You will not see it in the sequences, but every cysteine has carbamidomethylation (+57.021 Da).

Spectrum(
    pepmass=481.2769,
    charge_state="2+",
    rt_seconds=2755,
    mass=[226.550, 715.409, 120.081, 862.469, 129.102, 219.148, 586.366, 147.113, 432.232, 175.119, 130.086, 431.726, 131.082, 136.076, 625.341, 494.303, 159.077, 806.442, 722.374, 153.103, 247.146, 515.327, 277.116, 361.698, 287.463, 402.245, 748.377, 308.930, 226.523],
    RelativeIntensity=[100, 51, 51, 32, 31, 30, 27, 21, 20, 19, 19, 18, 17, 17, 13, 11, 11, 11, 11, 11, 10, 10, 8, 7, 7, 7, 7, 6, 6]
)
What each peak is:
120.08  imm(F)
175.12  y1
219.15  a2
247.15  b2
277.12  internal-FE
402.25  y3
515.33  y4
586.37  y5
715.41  y6
862.47  y7
Candidate peptides:
1. VFEALVQR, probability 0.99
Mods: none
Chemical formula: C44H72N12O12
Theoretical neutral mass: 960.5393 Da
Precursor mass error: -0.0 ppm
Matched intensity: 42%
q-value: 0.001
Protein match: Rab-GAP TBC domain-containing protein (FOMPIDRAFT_1023536, S8FRZ0)
Measured neutral mass: 960.539 Da

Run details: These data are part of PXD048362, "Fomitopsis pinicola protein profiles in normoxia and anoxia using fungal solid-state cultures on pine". Biological source: Fomitopsis pinicola. Protease: trypsin. Measurements were performed with Orbitrap Exploris 480 as the instrument.